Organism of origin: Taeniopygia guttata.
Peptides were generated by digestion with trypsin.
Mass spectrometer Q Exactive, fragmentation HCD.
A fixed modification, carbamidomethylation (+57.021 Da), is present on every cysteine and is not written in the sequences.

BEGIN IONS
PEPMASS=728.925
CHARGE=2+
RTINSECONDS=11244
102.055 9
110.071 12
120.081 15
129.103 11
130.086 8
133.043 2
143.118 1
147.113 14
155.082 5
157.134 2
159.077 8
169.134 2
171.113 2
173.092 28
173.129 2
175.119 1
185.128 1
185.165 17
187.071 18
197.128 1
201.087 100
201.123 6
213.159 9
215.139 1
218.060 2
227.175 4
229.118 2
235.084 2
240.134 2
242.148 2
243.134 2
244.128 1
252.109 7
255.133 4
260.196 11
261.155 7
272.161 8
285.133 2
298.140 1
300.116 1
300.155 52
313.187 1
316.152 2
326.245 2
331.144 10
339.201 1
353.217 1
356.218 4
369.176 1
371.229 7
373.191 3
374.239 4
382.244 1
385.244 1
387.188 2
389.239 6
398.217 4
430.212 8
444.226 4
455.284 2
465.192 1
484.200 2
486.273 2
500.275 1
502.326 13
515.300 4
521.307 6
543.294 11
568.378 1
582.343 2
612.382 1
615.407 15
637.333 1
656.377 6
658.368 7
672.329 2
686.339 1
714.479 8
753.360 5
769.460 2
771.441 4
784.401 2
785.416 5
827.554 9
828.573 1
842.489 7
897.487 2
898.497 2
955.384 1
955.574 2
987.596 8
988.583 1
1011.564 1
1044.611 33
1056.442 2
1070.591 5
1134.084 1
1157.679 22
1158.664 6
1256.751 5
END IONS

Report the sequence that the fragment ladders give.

The precursor m/z of 728.925 at charge 2+ translates to a neutral mass of 1455.835 Da.

Stepping through the y ions from the C-terminus, beginning from water plus a proton (19.018):
y1 147.113: +128.095 = K
y2 260.196: +113.083 = L/I
y3 389.239: +129.043 = E
y4 502.326: +113.087 = L/I
y5 615.407: +113.081 = L/I
y6 714.479: +99.072 = V
y7 827.554: +113.075 = L/I
y8 987.596: +160.042 = C(+57.02)
y9 1044.611: +57.015 = G
Going from the last y ion to the whole peptide (MH+): 412.23 = a stretch of undetermined residues

From a start of one proton (1.007), the b ions read from the N-terminal end:
b2 201.087: +200.080 = possibly A + E (order not shown)
b3 300.155: +99.068 = V

From b 300.155, y 1044.611 and the neutral mass: 113.08 = L/I

These steps get as far as (200.080 Da)VLGCLVLLELK, leaving the gaps open. Each L may be isoleucine.

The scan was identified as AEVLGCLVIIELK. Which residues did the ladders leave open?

The gap of 200.080 is AE, calculated 200.080.
Its calculated mass is 1455.837 Da, and the precursor gives 1455.835.

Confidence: secure
Ion assignments:
imm. E 102.055
y1-H2O+ 129.103
y1-NH3+ 130.086
imm. C(cam) 133.043
internal LG-CO 143.118
y1+ 147.113
internal LG 171.113
a2+ 173.092
internal VL-CO 185.165
b2+ 201.087
internal EV-CO 201.123
internal VL 213.159
internal IE-CO 215.139
internal GC 218.060
internal II 227.175
internal EV 229.118
internal IE 243.134
y2+ 260.196
a3+ 272.161
b3+ 300.155
internal LVI 326.245
internal LGC 331.144
internal IIE 356.218
y3-H2O+ 371.229
internal CLV 373.191
y3+ 389.239
internal VLGC 430.212
internal LGCL 444.226
internal VIIE 455.284
internal CLVI 486.273
y4+ 502.326
y5+ 615.407
y6+ 714.479
y7+ 827.554
y8+ 987.596
y9+ 1044.611